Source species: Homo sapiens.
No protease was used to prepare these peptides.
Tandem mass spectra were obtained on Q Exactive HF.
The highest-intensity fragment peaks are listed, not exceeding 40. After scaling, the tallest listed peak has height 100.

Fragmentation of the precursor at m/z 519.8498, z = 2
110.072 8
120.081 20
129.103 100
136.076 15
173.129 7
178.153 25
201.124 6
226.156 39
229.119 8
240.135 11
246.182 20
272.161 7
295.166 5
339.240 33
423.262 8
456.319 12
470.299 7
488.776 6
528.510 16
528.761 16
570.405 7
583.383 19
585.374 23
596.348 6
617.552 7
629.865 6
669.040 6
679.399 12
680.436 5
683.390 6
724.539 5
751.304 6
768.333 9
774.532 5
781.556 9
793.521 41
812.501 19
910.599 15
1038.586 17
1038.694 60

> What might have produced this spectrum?
KEVILPIKV (prob. 99%)

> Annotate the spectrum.
* 240.135 = b2-H2O
* 246.182 = y2
* 339.240 = internal-PIK
* 456.319 = y4
* 470.299 = b4
* 583.383 = b5
* 680.436 = b6
* 781.556 = y7
* 793.521 = b7
* 910.599 = y8
* 1038.694 = precursor

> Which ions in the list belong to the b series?
b4, b5, b6 and b7.

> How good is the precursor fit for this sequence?
+0.2 ppm, based on a calculated m/z of 519.8497.